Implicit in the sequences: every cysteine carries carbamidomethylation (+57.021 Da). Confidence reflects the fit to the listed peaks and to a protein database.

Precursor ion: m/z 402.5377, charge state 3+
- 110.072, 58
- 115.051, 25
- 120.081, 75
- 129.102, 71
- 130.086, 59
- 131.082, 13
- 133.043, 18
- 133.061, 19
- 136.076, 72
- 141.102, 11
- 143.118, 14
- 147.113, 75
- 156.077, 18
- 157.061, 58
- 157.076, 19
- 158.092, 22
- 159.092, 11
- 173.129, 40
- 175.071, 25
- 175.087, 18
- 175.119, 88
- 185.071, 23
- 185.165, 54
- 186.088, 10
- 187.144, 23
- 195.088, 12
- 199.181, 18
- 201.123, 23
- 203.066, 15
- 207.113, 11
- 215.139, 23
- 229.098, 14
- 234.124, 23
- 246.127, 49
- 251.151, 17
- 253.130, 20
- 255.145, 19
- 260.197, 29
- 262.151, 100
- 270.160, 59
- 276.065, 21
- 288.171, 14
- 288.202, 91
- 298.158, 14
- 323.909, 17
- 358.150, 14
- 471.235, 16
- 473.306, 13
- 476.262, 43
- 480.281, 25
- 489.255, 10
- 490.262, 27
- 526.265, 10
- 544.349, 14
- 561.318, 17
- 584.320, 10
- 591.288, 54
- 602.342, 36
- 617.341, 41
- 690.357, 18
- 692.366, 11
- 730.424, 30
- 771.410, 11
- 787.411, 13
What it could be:
- SDCILHGYIK, 0.99
Elemental formula: C53H84N14O16S; Monoisotopic mass: 1204.5910 Da; Matched intensity: 29%; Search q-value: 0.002; Neutral mass: 1204.591 Da; Peptide ends: one end was not made by the enzyme
Assignments:
* 147.113 = y1
* 136.076 = Y immonium
* 129.102 = y1-H2O
* 130.086 = y1-NH3
* 110.072 = H immonium
* 617.341 = y5
* 730.424 = y6
* 260.197 = y2
* 175.071 = a2
* 480.281 = y4
* 133.043 = C(cam) immonium
* 471.235 = LHGY internal
* 203.066 = b2
* 358.150 = HGY internal

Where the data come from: Species in the dataset: Spodoptera frugiperda and Trichoplusia ni. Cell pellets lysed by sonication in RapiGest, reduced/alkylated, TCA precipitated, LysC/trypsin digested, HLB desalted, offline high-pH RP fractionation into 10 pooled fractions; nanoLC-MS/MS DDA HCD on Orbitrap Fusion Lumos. Sample conditions: strain: Sf21; material: cells; extract: tryptic peptides, high pH reversed-phase prefractionated; method: MaxQuant Andromeda peak list, HCD FTMS. Protein digestion was performed with trypsin. The peak lists were processed by MaxQuant, which moves fragments of known charge to their 1+ m/z.